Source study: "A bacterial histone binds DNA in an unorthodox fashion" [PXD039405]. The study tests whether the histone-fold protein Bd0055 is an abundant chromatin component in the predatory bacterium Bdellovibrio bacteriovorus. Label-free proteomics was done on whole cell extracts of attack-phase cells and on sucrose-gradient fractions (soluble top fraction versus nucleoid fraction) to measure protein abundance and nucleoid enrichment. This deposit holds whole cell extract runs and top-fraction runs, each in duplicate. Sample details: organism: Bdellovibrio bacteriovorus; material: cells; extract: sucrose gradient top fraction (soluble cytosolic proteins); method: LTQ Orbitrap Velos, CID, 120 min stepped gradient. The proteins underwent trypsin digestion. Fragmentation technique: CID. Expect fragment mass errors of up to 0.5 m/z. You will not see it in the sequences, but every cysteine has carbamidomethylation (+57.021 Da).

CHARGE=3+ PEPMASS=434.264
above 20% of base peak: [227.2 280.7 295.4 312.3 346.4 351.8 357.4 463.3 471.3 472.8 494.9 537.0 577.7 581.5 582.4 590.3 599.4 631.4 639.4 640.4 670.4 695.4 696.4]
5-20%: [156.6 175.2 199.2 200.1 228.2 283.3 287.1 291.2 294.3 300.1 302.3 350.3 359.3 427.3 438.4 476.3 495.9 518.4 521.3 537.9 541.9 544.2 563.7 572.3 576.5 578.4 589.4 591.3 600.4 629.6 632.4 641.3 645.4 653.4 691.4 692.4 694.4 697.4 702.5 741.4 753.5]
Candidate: VHIIPAAQNPLK
Reliability: confident, 99%
PTMs: none; Elemental formula: C60H101N17O15; Calculated mass: 1299.7663 Da; Explained intensity: 41%; Protein's organism: Bdellovibrio bacteriovorus
Ions assigned: 280.7 (b5^2+) | 350.3 (b3) | 351.8 (b7^2+) | 357.4 (y3) | 463.3 (b4) | 471.3 (y4) | 472.8 (b9^2+) | 476.3 (y9^2+) | 521.3 (b10^2+) | 599.4 (y5) | 600.4 (y5 M+1) | 631.4 (b6) | 632.4 (b6 M+1) | 670.4 (y6) | 702.5 (b7) | 741.4 (y7)